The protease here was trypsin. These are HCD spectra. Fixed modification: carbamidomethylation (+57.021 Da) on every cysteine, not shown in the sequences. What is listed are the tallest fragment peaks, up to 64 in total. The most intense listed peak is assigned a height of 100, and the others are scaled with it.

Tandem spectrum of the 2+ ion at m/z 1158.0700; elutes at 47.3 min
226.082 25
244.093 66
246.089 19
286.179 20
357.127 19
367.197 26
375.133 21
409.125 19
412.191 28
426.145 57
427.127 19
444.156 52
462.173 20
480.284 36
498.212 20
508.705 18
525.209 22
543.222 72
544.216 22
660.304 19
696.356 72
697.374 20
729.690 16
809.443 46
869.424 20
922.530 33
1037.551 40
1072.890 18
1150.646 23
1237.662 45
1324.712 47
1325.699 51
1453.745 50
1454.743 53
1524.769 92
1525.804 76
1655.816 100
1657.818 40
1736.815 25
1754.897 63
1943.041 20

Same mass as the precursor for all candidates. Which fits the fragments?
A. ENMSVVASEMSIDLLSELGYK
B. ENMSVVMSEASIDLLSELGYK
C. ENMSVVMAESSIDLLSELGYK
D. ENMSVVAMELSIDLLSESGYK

Answer C: ENMSVVMAESSIDLLSELGYK. The counts of b and y ions that match are 14 for A, 15 for B, 17 for C and 9 for D.

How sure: 0.99
Assignments: 226.082 [b2-H2O]; 244.093 [b2]; 246.089 [internal-NM]; 286.179 [internal-SVV]; 357.127 [b3-H2O]; 367.197 [y3]; 375.133 [b3]; 444.156 [b4-H2O]; 462.173 [b4]; 480.284 [y4]; 543.222 [b5-H2O]; 544.216 [b5-NH3]; 660.304 [b6]; 696.356 [y6]; 809.443 [y7]; 869.424 [y16-NH3++]; 922.530 [y8]; 1037.551 [y9]; 1150.646 [y10]; 1237.662 [y11]; 1324.712 [y12]; 1453.745 [y13]; 1454.743 [y13 isotope]; 1524.769 [y14]; 1655.816 [y15]; 1754.897 [y16]